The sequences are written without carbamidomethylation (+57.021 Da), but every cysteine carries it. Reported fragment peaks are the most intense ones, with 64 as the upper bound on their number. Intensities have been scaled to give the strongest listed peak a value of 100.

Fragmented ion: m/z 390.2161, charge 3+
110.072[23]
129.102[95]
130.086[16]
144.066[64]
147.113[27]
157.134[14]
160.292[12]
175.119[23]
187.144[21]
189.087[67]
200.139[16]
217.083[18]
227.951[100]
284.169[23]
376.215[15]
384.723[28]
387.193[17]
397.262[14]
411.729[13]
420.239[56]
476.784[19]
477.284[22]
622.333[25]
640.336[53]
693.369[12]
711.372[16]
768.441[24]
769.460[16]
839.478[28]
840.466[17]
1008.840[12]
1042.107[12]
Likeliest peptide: DTIAKNELHK - 99%
Calculated mass: 1167.6248 Da
Backbone bonds with an ion: 7 of 9
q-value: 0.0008
Termini: one end was not made by the enzyme
Peak identities: 110.072 H immonium, 129.102 y1-H2O, 130.086 y1-NH3, 147.113 y1, 189.087 a2, 200.139 int AK, 217.083 b2, 284.169 y2, 376.215 y6-NH3++, 384.723 y6++, 397.262 y3, 411.729 y7-NH3++, 420.239 y7++, 476.784 y8++, 477.284 y8++ isotope, 622.333 y5-H2O, 640.336 y5, 768.441 y6, 839.478 y7

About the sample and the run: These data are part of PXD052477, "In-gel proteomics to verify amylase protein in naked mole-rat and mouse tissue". Species in the dataset: Mus musculus and Heterocephalus glaber. Recorded for this sample: extract: in-gel tryptic digest. The enzyme used for digestion was trypsin. Measured on Orbitrap Exploris 480 (HCD).